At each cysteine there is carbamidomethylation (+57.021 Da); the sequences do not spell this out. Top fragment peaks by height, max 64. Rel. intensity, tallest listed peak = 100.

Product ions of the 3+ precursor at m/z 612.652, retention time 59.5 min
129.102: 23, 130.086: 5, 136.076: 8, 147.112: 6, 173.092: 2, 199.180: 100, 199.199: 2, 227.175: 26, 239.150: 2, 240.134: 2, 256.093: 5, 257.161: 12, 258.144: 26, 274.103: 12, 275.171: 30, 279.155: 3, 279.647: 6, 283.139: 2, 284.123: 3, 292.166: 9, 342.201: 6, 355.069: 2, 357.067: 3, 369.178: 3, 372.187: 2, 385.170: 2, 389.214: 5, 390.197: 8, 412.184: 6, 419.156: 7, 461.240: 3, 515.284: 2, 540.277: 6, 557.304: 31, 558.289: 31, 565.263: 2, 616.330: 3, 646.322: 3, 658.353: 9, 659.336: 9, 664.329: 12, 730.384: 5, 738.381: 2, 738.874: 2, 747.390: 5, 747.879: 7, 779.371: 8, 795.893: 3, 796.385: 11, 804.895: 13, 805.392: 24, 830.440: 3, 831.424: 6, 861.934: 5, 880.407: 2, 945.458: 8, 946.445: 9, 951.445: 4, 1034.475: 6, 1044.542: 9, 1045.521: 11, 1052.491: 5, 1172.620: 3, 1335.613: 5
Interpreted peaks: y1+ (147.112); y2+ (275.171); y3+ (390.197); y4+ (461.240); y5+ (558.289); y5++ (279.647); y6+ (659.336); y7+ (730.384); y8+ (831.424); y9+ (946.445); y10+ (1045.521); y14++ (747.879); y15++ (805.392); y16++ (861.934); b2+ (227.175); b3+ (342.201); y1-H2O+ (129.102); y1-NH3+ (130.086); y2-H2O+ (257.161); y2-NH3+ (258.144); y3-H2O+ (372.187); y14-H2O++ (738.874); y15-H2O++ (796.385); a2+ (199.180); int TA (173.092); int DGT-H2O (256.093); int DGT (274.103); int PAN(+0.98) (284.123); int YK (292.166); int TPAN(+0.98) (385.170); int PAN(+0.98)Q (412.184); imm. Y (136.076)
Potential peptides: {"LLDGTYKVDTATPAN(+0.98)QK": "secure, 98%"}
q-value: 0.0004; Source protein: Flagellin (hag, P02968); Protein positions: 137-153; Observed mass: 1834.934 Da; Residues whose order the peaks leave open: G4-K7

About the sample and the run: Species listed for the study: Escherichia coli and Bacillus subtilis subsp. subtilis 6051-HGW. enzyme=trypsin. Note that the data were acquired on Q Exactive Plus with HCD fragmentation.